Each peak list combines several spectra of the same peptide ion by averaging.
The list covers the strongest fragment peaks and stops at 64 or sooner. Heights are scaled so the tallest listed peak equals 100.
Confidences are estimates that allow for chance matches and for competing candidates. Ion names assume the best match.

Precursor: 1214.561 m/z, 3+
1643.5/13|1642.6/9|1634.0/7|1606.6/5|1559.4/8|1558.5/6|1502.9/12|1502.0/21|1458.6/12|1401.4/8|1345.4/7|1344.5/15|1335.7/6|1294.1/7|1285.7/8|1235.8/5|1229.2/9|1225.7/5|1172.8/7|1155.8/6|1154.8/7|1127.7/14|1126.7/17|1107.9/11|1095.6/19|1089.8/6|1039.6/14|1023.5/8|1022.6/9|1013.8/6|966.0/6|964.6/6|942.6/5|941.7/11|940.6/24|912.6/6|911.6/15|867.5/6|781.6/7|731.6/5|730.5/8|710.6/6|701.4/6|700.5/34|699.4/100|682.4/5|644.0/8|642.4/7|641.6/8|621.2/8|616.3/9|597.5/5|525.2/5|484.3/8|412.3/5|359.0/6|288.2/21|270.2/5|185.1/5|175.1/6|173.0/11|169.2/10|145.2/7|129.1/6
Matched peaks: 699.4 (y6), 700.5 (y6 13C), 288.2 (b3), 1502.0 (y27++), 1095.6 (y30+++), 911.6 (y8), 1344.5 (y24++), 1039.6 (y9), 1458.6 (y26++), 1107.9 (y20++), 173.0 (b2), 1642.6 (y30++), 1229.2 (y22++), 1022.6 (y18++), 145.2 (a2), 912.6 (y8 13C), 175.1 (y1), 966.0 (y17++), 1558.5 (y28++), 270.2 (b3-H2O), 1235.8 (b24-H2O++), 682.4 (y6-NH3)
Best candidate: TADAPALSDLTENEGILSDQTESEDKPDPGNQQR (confident, 98%)
Modifications: none
Calculated mass: 3640.6613 Da

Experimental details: In terms of species, the sample is from Zea mays. Fragmentation type: HCD. Fragment m/z values are accurate only to about 0.5.